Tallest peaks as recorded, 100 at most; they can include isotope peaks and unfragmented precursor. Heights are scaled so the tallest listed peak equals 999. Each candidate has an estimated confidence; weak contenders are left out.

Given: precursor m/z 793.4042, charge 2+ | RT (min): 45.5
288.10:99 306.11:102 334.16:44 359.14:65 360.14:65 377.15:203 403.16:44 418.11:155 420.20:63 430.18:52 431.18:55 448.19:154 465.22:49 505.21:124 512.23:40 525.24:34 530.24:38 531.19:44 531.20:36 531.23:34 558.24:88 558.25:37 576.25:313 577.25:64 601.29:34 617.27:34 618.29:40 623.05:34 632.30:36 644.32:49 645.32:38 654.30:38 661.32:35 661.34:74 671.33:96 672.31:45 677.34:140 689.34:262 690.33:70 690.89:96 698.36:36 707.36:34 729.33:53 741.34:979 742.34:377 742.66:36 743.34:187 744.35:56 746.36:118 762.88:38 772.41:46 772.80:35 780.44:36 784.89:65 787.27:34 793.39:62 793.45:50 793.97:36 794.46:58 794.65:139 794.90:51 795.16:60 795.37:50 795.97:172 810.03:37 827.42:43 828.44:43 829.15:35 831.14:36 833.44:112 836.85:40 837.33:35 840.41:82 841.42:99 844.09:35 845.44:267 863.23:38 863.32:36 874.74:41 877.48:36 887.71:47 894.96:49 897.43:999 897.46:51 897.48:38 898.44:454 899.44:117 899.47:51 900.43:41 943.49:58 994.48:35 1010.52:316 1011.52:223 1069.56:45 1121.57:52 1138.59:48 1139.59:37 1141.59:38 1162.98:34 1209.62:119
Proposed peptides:
1. ASFAAQIGVPIIM[+15.9949]HD, firm, 98%
Theoretical neutral mass: 1584.7970 Da
Precursor mass error: -2.0 ppm
Intensity explained: 57%
Backbone bonds with an ion: 10 of 14
Protein: Ribulose bisphosphate carboxylase large chain (rbcL, P00878)
Position in protein: 254-268
Precursor neutral mass: 1584.794 Da
Cleavage: one end was not made by the enzyme
Annotated peaks: 418.11: y3, 531.19: y4, 644.32: y5, 741.34: y6, 840.41: y7, 897.43: y8, 1010.52: y9, 1138.59: y10, 1209.62: y11, 306.11: b3, 377.15: b4, 448.19: b5, 576.25: b6, 689.34: b7, 746.36: b8, 845.44: b9, 1121.57: y10-NH3, 288.10: b3-H2O, 359.14: b4-H2O, 430.18: b5-H2O, 558.24: b6-H2O, 671.33: b7-H2O, 729.33: b8-NH3, 827.42: b9-H2O, 420.20: a5, 577.25: b6 M+1, 690.33: b7 M+1, 742.34: y6 M+1, 1011.52: y9 M+1, 1139.59: y10 M+1

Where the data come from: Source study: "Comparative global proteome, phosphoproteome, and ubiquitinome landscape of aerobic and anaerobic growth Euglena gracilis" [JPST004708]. Source species: Euglena gracilis. Sample conditions: strain: NIES-48; material: cells; treatment: anaerobic (sealed, dark, no shaking, 2 days); medium: nitrogen-free modified Cramer-Myers medium pH 3.5; extract: K-epsilon-GG ubiquitin remnant peptide enrichment; method: timsTOF HT, 60 min gradient, DDA. The peptides come from proteins digested with trypsin. Fragment masses are of low resolution, good to about 0.5 m/z.